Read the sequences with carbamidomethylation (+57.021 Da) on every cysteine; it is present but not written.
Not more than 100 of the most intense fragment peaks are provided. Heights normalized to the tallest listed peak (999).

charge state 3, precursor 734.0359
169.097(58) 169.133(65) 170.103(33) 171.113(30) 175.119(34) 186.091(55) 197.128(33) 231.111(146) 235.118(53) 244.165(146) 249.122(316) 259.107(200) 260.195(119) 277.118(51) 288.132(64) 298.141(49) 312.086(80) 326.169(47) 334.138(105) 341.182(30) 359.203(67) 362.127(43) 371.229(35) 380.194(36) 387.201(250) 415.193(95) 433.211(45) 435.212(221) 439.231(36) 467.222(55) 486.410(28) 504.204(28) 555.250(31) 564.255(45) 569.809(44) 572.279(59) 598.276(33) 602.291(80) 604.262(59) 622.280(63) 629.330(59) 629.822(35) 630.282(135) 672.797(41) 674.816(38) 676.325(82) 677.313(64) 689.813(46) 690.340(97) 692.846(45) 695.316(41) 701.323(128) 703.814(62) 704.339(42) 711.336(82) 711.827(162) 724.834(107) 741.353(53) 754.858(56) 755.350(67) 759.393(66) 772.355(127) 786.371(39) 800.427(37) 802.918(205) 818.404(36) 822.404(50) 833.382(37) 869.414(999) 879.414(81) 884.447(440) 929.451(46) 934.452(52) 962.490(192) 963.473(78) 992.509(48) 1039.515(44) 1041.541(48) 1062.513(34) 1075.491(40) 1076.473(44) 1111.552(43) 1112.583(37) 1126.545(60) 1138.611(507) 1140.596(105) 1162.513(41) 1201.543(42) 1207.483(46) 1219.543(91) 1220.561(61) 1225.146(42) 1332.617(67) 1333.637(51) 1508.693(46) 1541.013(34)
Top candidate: EFGVYSELHPHTLTAEEIK
Posterior probability: 0.90
PTMs: none | Elemental formula: C100H150N24O32 | Calculated monoisotopic mass: 2199.0848 Da | Matched intensity: 31% | Backbone bonds with an ion: 8 of 18 | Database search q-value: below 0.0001 | Protein: GMP synthase [glutamine-hydrolyzing] (guaA, A0ABN3Z535) | Species: Bacillus atrophaeus | Precursor neutral mass: 2199.086 Da | Residues the ladder does not order: E1-F2, E7-H9, H11-E17, I18-K19
Fragment annotation:
m/z 249.12: a2
m/z 259.11: b2-H2O
m/z 260.20: y2
m/z 277.12: b2
m/z 334.14: b3
m/z 371.23: y3-H2O
m/z 380.19: int(ELH)
m/z 415.19: b4-H2O
m/z 433.21: b4
m/z 467.22: int(SELH)
m/z 569.81: y10++
m/z 629.33: y11-H2O++
m/z 629.82: y11-NH3++
m/z 759.39: y13++
m/z 802.92: y14++
m/z 884.45: y15++
m/z 962.49: y17++
m/z 1041.54: y9
m/z 1138.61: y10

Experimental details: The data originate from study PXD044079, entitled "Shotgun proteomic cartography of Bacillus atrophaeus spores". The sample originates from Bacillus atrophaeus ATCC 9372. Recorded for this sample: strain: ATCC 9372; material: spores; extract: SDS-PAGE single band, trypsin digest. For digestion, trypsin was used. Note that the instrument was Q Exactive HF.